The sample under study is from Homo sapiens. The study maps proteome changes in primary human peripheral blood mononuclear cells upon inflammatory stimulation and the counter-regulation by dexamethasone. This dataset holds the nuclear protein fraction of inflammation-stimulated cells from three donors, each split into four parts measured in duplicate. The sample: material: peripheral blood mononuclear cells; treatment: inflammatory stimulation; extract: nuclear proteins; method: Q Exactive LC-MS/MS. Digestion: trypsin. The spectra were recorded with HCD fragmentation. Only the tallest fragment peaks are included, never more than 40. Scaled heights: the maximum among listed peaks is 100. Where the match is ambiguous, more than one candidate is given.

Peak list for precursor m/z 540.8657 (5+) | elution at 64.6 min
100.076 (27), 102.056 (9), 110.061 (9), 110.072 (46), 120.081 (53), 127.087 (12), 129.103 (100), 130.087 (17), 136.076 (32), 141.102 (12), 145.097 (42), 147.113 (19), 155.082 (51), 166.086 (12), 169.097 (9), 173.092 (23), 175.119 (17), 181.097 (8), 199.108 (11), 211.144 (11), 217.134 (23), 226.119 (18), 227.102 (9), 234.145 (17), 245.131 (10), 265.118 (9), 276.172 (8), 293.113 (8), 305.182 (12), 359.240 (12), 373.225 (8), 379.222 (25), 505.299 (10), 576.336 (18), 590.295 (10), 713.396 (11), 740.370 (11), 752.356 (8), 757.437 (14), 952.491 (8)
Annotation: 147.113 -> y_1 +K, 234.145 -> y_2 +S, 305.182 -> y_3 +A, 505.299 -> y_5 +TV, 576.336 -> y_6 +A, 713.396 -> y_7 +H, 590.295 -> y_11^2, 740.370 -> y_14^2 +N[Deamidated]GK, 173.092 -> b_2 +AT, 129.103 -> y_1-18, 130.087 -> y_1-17, 155.082 -> b_2-18, 226.119 -> b_3-18, 752.356 -> b_14-18^2, 145.097 -> a_2, 141.102 -> int. AP-28, 169.097 -> int. AP, 199.108 -> int. PE-28, 217.134 -> int. PF-28, 227.102 -> int. PE, 245.131 -> int. PF, 265.118 -> int. YE-28, 276.172 -> int. FK, 293.113 -> int. YE, 373.225 -> int. PFK, 102.056 -> imm. E, 110.072 -> imm. H, 120.081 -> imm. F, 136.076 -> imm. Y
Suggested sequence: ATAPFKYESPEN[Deamidated]GKSTMFHATVASK (prob. 0.90)
Chemical formula: C120H182N30O39S; Calculated mass: 2699.2901 Da; Precursor mass error: +0.7 ppm; Cleavages seen: 9 of 24; Observed mass: 2699.292 Da; Residues whose order the peaks leave open: A1-T2, A3-E11, N12-K14, S15-F18, T21-V22